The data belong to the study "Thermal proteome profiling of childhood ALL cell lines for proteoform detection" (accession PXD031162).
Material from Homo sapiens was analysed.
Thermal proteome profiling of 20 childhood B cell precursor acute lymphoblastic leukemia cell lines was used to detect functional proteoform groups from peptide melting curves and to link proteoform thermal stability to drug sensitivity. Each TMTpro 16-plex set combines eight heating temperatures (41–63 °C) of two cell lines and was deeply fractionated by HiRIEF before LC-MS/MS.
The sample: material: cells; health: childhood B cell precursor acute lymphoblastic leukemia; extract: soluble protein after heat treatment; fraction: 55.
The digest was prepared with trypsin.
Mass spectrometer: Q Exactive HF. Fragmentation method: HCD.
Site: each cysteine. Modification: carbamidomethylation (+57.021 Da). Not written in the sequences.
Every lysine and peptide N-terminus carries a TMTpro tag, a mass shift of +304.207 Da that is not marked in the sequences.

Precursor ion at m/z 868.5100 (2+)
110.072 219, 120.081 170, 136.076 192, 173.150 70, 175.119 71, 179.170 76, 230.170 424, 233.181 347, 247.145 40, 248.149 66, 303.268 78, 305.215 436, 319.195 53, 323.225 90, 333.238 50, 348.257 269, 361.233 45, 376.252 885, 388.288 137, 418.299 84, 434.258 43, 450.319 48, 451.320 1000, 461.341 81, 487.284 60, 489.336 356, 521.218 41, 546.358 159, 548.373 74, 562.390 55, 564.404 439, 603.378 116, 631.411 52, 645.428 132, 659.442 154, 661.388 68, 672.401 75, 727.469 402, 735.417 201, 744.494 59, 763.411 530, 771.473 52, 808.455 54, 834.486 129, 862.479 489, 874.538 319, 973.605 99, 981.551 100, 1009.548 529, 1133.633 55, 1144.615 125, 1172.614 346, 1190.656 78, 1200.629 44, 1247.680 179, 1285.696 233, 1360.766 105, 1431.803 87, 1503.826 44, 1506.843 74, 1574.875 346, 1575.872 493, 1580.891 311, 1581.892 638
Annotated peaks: imm. F at 120.08, imm. Y at 136.08, int VF at 247.15, tag ion at 305.22, a1 at 348.26, b1 at 376.25, y1 at 451.32, a2 at 461.34, b2 at 489.34, b3 at 546.36, y2 at 564.40, b4 at 603.38, y3 at 727.47, a5 at 735.42, b5 at 763.41, a6 at 834.49, b6 at 862.48, y4 at 874.54, y5 at 973.61, a7 at 981.55, b7 at 1009.55, y6 at 1133.63, a8 at 1144.62, b8 at 1172.61, y7 at 1190.66, y8 at 1247.68, b9 at 1285.70, y9 at 1360.77
Top candidate: ALGGCVFYLK, 99%
Mass error: +3.8 ppm
Share of listed intensity explained: 63%
Cleavages seen: 9 of 9
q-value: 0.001
Protein: DNA mismatch repair protein Msh6 (MSH6, P52701)
Precursor neutral mass: 1735.005 Da
Residues whose order the peaks leave open: none